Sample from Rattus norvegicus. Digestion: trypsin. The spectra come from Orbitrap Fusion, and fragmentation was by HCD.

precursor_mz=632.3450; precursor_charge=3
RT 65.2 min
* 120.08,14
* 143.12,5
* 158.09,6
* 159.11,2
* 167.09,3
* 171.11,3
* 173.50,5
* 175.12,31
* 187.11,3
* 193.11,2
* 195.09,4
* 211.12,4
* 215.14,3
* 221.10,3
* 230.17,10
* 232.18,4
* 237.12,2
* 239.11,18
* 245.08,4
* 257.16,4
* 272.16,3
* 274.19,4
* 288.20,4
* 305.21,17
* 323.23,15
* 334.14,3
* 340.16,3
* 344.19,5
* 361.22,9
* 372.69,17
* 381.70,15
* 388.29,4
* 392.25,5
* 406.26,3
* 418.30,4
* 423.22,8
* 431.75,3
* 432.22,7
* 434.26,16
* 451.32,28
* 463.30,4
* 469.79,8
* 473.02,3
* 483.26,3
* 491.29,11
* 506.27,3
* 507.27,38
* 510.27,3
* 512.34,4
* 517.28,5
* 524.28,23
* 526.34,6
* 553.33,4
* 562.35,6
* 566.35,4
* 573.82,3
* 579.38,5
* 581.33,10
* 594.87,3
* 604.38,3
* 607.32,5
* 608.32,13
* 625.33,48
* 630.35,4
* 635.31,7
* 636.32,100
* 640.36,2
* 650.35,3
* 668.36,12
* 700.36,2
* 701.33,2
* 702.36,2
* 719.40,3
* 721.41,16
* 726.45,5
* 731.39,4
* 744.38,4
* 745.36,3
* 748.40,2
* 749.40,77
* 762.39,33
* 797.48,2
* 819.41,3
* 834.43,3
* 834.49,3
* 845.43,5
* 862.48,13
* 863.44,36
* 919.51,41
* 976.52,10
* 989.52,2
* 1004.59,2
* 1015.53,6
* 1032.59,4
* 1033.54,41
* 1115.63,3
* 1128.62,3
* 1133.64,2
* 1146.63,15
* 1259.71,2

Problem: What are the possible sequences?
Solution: [TMTpro]-SDELLGLTHTYSVR
Certainty: high, 99%

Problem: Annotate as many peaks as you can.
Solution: 636.32: b3 | 749.40: b4 | 625.33: y5 | 1033.54: y9 | 919.51: b6 | 507.27: b2 | 863.44: y7 | 762.39: y6 | 175.12: y1 | 524.28: y4 | 239.11: int(TH) | 372.69: y6-18^2+ | 305.21: cleaved tag | 721.41: a4 | 381.70: y6^2+ | 1146.63: y10 | 862.48: b5 | 608.32: a3 | 976.52: y8 | 361.22: y3 | 423.22: y7-18^2+ | 432.22: y7^2+ | 158.09: y1-17 | 1015.53: y9-18 | 517.28: y9^2+ | 607.32: y5-18 | 143.12: int(LG-28) | 344.19: y3-17 | 845.43: y7-18 | 392.25: b1 | 245.08: int(DE) | 744.38: y6-18 | 630.35: y11^2+ | 1032.59: b7 | 731.39: b4-18 | 274.19: y2 | 257.16: y2-17 | 211.12: int(TH-28) | 506.27: y4-18 | 215.14: int(LT) | 745.36: y6-17 | 221.10: int(TH-18) | 1128.62: y10-18 | 340.16: int(THT) | 187.11: int(SV) | 573.82: y10^2+ | 1115.63: b8-18 | 171.11: int(LG) | 834.49: a5 | 272.16: int(GLT) | 159.11: int(SV-28) | 1259.71: y11 | 1004.59: a7 | 1133.64: b8

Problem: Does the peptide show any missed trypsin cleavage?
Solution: No, none.